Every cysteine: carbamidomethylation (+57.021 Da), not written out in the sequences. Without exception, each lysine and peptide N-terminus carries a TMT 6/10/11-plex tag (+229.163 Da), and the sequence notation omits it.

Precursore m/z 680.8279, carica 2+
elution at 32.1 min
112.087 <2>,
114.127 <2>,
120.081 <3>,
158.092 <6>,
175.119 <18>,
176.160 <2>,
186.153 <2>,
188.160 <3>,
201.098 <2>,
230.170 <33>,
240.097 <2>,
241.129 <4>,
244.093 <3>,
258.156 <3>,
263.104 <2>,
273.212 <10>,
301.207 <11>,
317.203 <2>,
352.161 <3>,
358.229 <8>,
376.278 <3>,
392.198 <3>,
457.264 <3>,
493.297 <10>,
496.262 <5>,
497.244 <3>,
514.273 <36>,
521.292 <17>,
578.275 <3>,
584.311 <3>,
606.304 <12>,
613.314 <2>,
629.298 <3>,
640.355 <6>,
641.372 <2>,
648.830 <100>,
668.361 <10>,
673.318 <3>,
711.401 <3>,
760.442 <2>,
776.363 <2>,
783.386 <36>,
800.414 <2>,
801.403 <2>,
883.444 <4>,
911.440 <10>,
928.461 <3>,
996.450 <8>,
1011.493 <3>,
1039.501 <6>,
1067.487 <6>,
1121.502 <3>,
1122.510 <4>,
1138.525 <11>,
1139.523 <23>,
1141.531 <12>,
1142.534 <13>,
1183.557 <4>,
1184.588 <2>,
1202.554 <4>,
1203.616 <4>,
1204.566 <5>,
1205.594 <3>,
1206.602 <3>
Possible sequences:
1. AGYFDQQM(ox)R | confident, 99%
Modifications: oxidation on M8
Chemical formula: C56[13C]4H90N15[15N]O18S
Share of listed intensity explained: 64%
Cleavages seen: 8 of 8
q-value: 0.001
Peptide ends: one end was not made by the enzyme
Marked peaks: {"175.119": "y1", "578.275": "y4", "301.207": "b1", "358.229": "b2", "521.292": "b3", "668.361": "b4", "783.386": "b5", "911.440": "b6", "1039.501": "b7", "158.092": "y1-NH3", "258.156": "y2-CH4SO", "514.273": "y4-CH4SO", "629.298": "y5-CH4SO", "776.363": "y6-CH4SO", "996.450": "y8-CH4SO", "273.212": "a1", "493.297": "a3", "648.830": "prec-CH4SO 2+", "112.087": "immonium R-NH3", "120.081": "immonium F", "230.170": "tag ion"}

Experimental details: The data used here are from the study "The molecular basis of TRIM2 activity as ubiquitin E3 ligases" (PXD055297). The study's record names Homo sapiens and Mus musculus. Conditions of this sample: method: TMT isobaric labelling, high pH reversed-phase fractionation, nanoLC-MS/MS DDA; fraction: fraction 10. Peptides were produced with trypsin as the protease. The data were collected using HCD fragmentation.